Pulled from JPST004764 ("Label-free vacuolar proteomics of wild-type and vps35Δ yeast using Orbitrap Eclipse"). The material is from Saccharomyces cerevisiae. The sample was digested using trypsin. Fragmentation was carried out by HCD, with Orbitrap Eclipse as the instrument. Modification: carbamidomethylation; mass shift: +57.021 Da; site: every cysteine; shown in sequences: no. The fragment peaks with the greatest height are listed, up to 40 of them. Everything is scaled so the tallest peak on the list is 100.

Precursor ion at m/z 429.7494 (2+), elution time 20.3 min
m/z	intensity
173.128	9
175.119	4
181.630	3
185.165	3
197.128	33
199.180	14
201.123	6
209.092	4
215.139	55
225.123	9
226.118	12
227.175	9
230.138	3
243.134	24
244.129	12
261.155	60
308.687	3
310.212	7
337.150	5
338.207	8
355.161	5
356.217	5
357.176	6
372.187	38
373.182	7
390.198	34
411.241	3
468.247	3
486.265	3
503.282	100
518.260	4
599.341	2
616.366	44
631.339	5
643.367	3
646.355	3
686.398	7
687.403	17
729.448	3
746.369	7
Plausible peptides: {"ELILENK": 0.99}
Calculated monoisotopic mass: 857.4858 Da
Error: -1.8 ppm
Intensity explained: 73%
Bond coverage: 5 of 6
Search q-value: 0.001
Source protein: FAS1 domain-containing protein YLR001C (YLR001C, Q07895)
Position in protein: 266-272
Taxon: Saccharomyces cerevisiae
Measured neutral mass: 857.484 Da
Fragment ions:
y4	503.282
y2	261.155
a2	215.139
y5	616.366
y3-H2O	372.187
y3	390.198
b2	243.134
internal LI-CO	199.180
y2-NH3	244.129
internal LI	227.175
b2-H2O	225.123
b3-H2O	338.207
internal LEN	357.176
b3	356.217
y5(2+)	308.687
y6	729.448
y5-NH3	599.341